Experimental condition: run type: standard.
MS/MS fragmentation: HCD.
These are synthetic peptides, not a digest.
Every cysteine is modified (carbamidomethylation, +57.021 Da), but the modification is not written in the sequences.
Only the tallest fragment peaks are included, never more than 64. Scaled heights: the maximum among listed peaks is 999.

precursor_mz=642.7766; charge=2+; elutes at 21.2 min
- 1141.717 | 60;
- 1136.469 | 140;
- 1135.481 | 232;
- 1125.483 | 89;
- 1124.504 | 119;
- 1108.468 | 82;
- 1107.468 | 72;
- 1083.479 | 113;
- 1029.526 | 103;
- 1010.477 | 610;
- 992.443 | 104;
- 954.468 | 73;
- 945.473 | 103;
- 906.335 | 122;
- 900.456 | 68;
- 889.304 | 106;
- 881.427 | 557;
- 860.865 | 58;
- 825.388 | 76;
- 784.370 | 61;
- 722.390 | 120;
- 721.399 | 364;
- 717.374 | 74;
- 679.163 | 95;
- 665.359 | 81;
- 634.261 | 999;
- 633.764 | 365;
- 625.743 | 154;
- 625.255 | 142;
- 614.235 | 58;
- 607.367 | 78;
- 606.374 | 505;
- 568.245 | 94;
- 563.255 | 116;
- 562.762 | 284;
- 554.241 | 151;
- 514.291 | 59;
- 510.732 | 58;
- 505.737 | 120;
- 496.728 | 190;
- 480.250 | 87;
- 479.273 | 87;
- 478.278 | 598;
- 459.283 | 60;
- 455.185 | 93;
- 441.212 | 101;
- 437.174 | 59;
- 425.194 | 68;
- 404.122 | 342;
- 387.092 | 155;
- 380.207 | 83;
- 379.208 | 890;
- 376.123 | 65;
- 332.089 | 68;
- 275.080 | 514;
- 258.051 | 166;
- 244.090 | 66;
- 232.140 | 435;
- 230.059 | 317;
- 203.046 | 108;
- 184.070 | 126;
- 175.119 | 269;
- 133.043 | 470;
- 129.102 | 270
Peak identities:
- precursor-NH3^2+, 634.26
- y3, 379.21
- y8, 1010.48
- y4, 478.28
- y7, 881.43
- b2, 275.08
- y5, 606.37
- a1, 133.04
- y2, 232.14
- precursor-H2O^2+, 633.76
- y6, 721.40
- b3, 404.12
- y9^2+, 562.76
- y1, 175.12
- y8-H2O^2+, 496.73
- b2-NH3, 258.05
- b3-NH3, 387.09
- y9-NH3^2+, 554.24
- b7, 906.34
- y8^2+, 505.74
- y9, 1124.50
- b7-NH3, 889.30
- y8-H2O, 992.44
- y7^2+, 441.21
- y9-NH3 isotope, 1108.47
- y9-NH3, 1107.47
- a3, 376.12
Proposed peptide: CNECDKVFGR
Conf.: 99%
PTMs: only the fixed ones; Calculated monoisotopic mass: 1283.5387 Da; Explained intensity: 70%; Cleavages seen: 9 of 9; Precursor neutral mass: 1283.539 Da; Residues the ladder does not order: none